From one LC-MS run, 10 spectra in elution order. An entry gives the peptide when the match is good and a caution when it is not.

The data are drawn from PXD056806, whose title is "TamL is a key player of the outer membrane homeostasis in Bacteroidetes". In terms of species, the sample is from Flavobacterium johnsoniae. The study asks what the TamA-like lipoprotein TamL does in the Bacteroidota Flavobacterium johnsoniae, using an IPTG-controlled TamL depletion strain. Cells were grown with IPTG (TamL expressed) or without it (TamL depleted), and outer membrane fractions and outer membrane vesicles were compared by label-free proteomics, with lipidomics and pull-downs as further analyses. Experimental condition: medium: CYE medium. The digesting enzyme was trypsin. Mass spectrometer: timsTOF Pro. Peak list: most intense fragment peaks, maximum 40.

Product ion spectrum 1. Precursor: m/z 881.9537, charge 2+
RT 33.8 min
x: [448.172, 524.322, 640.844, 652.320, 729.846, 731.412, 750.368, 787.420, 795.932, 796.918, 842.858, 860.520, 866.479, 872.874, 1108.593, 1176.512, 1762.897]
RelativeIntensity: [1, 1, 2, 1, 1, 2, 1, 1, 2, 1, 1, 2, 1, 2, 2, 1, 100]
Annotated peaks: 866.479: y7, 1108.593: y9, 731.412: y12++, 795.932: y13++, 787.420: y13-NH3++, 750.368: b7-H2O, 1762.897: precursor
Candidate sequences:
1) GDEPQKIEYDALTKR - 0.90
Modifications: none | Formula: C76H123N21O27 | Observed mass: 1761.893 Da | Residues the ladder does not order: G1-D2, P4-K6, I7-E8, Y9-R15

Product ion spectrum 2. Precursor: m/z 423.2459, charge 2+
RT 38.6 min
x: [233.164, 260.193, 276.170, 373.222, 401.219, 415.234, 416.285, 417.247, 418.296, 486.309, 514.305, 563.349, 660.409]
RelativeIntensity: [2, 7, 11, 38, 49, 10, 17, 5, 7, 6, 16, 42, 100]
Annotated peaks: 260.193: y2, 416.285: y4, 563.349: y5, 660.409: y6, 401.219: int(PFGV), 417.247: int(FGVI), 514.305: int(PFGVI)
Candidate sequences:
1) GQPFGVIK - 0.50
2) GQPFGVLK - 0.50
Mass alone cannot separate the I and L versions.
Observed mass: 844.477 Da

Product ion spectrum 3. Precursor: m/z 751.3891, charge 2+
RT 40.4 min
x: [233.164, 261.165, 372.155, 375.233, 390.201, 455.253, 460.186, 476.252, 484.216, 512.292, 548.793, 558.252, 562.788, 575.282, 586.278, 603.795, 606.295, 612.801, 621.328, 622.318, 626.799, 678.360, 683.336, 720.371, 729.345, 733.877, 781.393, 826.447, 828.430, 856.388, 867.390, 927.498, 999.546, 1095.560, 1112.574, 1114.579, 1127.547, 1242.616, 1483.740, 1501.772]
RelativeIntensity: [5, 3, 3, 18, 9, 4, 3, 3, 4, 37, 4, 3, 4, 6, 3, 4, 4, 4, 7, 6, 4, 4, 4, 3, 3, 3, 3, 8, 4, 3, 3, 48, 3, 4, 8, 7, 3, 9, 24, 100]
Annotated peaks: 375.233: y3, 512.292: y4, 826.447: y7, 927.498: y8, 1112.574: y10, 390.201: b3, 575.282: b5, 1127.547: b10, 455.253: y8-H2O++, 1095.560: y10-NH3, 612.801: y11-NH3++, 558.252: b5-NH3, 233.164: a2, 1501.772: precursor
Candidate sequences:
1) FLENATSQVHSLR - 0.99
Modifications: none | Formula: C65H104N20O21 | Observed mass: 1500.764 Da | Residues the ladder does not order: F1-E3, N4-A5, S7-V9, S11-R13

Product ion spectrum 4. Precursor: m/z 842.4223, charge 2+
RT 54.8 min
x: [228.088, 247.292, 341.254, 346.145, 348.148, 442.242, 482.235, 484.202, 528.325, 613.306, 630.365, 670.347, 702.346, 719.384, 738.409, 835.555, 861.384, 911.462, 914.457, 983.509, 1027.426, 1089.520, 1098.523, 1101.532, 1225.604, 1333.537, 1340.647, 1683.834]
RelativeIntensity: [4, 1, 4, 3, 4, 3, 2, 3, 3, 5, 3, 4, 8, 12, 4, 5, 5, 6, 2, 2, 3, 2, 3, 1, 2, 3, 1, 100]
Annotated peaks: 482.235: y4, 911.462: y9, 1225.604: y12, 613.306: y12++, 719.384: y14++, 346.145: b3, 702.346: b6, 1089.520: b11, 1683.834: precursor, 341.254: int(VLK)
Candidate sequences:
1) MDVLKDASSAAIYGSR - 0.90
Modifications: none | Formula: C71H118N20O25S | Observed mass: 1682.830 Da | Residues the ladder does not order: M1-D2, K5-D6, S8-A11, Y13-R16

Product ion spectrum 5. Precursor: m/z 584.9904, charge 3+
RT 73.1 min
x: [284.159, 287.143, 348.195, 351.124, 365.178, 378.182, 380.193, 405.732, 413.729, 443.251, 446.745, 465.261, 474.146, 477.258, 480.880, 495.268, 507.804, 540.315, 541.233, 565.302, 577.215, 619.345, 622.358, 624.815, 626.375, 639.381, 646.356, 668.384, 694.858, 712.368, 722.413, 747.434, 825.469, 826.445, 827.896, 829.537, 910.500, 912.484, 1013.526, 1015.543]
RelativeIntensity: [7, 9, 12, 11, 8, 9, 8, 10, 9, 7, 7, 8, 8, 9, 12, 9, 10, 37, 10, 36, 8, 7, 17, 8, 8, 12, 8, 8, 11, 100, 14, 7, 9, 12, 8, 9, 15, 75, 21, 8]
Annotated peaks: 565.302: y5, 712.368: y6, 912.484: y8, 1013.526: y9, 540.315: b5, 639.381: b6, 622.358: b6-NH3, 722.413: b7-H2O, 910.500: b9-H2O
Candidate sequences:
1) SKLPNVTTSIFTVMSK - 0.90
Modifications: none | Formula: C78H133N19O24S | Observed mass: 1751.949 Da | Residues the ladder does not order: S1-N5, S9-I10, T12-K16

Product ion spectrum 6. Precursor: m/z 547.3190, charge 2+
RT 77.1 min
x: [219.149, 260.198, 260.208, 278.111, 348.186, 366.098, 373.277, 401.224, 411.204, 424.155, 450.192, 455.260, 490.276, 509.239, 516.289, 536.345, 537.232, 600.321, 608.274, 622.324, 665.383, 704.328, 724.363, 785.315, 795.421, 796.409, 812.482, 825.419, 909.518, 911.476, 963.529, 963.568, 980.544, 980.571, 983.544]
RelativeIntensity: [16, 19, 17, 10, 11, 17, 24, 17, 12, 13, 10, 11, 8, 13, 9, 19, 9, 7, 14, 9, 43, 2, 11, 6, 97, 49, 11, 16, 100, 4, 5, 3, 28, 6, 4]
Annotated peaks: 260.198: y2, 373.277: y3, 536.345: y4, 665.383: y5, 909.518: y7, 455.260: y7++, 980.544: y8, 963.529: y8-NH3, 424.155: int(MEY)
Candidate sequences:
1) IAIMEYLLK - 0.99
Modifications: none | Formula: C52H88N10O13S | Observed mass: 1092.623 Da | Residues the ladder does not order: I3-M4, L8-K9

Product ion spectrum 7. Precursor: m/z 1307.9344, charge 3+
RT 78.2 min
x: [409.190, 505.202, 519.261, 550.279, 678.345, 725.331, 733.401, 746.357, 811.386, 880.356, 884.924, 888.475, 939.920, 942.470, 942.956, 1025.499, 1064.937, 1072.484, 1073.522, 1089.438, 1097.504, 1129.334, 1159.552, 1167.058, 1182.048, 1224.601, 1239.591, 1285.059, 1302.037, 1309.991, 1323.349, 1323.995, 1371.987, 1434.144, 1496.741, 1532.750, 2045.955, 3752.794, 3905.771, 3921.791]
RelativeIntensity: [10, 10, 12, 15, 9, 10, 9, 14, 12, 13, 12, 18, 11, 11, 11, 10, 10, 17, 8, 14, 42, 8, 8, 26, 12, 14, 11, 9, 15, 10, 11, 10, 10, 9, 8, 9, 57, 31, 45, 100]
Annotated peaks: 550.279: y5, 678.345: y6, 888.475: y8, 811.386: y15++, 884.924: y16++, 2045.955: y18, 1167.058: y21++, 3921.791: precursor
Candidate sequences:
1) GGWSEVGNDADPYQLSTVYNFQTAFDGNPIQTSSQK - 0.60
Observed mass: 3920.781 Da

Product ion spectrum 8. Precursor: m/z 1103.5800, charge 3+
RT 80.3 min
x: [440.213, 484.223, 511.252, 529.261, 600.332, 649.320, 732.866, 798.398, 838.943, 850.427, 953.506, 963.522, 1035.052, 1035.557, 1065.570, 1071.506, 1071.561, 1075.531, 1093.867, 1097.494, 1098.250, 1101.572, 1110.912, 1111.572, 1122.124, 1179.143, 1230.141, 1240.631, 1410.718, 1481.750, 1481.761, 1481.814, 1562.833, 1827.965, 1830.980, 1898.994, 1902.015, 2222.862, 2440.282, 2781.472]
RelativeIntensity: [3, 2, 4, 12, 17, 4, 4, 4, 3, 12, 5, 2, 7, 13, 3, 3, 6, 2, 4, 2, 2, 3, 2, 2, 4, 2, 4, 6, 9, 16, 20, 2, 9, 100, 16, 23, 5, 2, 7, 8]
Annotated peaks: 600.332: y5, 850.427: y7, 963.522: y8, 1562.833: y14, 1827.965: y17, 1898.994: y18, 1035.052: y20++, 2440.282: y24, 529.261: b6, 798.398: b9, 1240.631: b14, 1410.718: b16, 1481.761: b17, 440.213: b5-H2O, 511.252: b6-H2O, 1035.557: y20++ 13C
Candidate sequences:
1) ADIGTAPTAANSGIGIAPPAPLNAFGISYPLQDK - 0.90
Modifications: none | Formula: C149H234N38O47 | Observed mass: 3307.718 Da | Residues the ladder does not order: A1-A6, P7-A9, N11-I14, G15-I16, P18-A20, P21-G26, S28-Y29, P30-K34

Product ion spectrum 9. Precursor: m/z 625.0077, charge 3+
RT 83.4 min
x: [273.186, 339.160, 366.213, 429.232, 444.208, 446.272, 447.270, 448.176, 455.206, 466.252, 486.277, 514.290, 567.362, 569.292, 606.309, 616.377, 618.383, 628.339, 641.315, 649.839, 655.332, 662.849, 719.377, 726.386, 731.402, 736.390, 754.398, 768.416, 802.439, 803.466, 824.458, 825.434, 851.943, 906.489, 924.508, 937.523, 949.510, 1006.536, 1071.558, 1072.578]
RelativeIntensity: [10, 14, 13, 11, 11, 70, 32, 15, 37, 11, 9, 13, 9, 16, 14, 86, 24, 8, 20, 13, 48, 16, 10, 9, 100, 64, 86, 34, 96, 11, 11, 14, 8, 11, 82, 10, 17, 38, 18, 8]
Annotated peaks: 446.272: y4, 616.377: y6, 731.402: y7, 802.439: y8, 949.510: y9, 1006.536: y10, 641.315: b6, 754.398: b7, 924.508: b9, 1071.558: b10, 466.252: y9-H2O++, 736.390: b7-H2O, 906.489: b9-H2O, 429.232: int(DISI), 655.332: int(PEDISI)
Candidate sequences:
1) VPEDISIIGFADGILASR - 0.90
Modifications: none | Formula: C84H137N21O27 | Observed mass: 1872.001 Da | Residues the ladder does not order: V1-S6, G13-I14, L15-R18

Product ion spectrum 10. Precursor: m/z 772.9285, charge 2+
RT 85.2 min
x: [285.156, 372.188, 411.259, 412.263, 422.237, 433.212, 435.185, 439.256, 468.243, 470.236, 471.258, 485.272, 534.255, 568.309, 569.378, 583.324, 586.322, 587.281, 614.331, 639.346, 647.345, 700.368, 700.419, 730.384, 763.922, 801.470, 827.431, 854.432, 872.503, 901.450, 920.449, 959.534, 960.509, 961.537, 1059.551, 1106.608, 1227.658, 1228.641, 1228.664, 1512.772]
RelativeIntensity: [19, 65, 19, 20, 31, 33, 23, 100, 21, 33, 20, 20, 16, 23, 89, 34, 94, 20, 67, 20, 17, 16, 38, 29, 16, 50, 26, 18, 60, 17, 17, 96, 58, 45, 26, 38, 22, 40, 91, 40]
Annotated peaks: 569.378: y5, 700.419: y6, 801.470: y7, 872.503: y8, 959.534: y9, 1106.608: y10, 439.256: b4, 586.322: b5, 568.309: b5-H2O, 827.431: b8-H2O, 411.259: a4, 763.922: precursor-H2O++
Candidate sequences:
1) [-17.0265]-QTLLFSATMPLAIR - 0.90
Modifications: cyclisation to pyroglutamate on the N-terminus | Formula: C71H117N17O19S | Observed mass: 1543.842 Da | Residues the ladder does not order: Q1-L4, P10-R14
Likely interfering peptide: SVGQITAFDVAPAVVMFLGEHK, 3+, precursor 772.74. Ions: 372.188: b4, 470.236: y4, 485.272: b5, 583.324: y5, 730.384: y6, 1227.658: y11